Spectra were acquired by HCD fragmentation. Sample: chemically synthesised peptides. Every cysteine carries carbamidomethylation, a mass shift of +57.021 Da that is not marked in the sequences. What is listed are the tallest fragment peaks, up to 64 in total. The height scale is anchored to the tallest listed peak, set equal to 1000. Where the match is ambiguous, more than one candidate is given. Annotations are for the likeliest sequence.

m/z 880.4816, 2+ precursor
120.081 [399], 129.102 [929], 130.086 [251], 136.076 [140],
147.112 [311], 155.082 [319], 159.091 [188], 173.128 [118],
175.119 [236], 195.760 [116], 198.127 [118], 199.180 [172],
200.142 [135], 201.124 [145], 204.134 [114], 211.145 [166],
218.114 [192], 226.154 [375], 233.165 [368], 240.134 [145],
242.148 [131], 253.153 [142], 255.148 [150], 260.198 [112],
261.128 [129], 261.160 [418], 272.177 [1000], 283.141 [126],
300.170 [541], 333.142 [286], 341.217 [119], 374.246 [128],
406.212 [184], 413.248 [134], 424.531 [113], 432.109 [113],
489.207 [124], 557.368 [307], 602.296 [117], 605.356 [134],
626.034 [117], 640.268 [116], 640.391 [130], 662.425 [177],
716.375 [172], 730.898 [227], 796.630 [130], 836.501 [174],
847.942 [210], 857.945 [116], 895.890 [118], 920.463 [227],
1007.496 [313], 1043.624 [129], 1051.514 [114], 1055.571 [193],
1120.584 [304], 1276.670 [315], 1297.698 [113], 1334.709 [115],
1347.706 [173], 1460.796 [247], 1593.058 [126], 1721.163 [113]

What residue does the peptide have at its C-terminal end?
Residue: lysine (K).

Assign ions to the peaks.
147.112,y1
406.212,y3
920.463,y7
1007.496,y8
1120.584,y9
1276.670,y11
1347.706,y12
1460.796,y13
730.898,y13^2
300.170,b2
129.102,y1-H2O
130.086,y1-NH3
716.375,y6-H2O
272.177,a2
242.148,internal LAG
341.217,internal LAGV
159.091,imm. W

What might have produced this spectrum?
WILAGVLSWEKACVK (almost certain)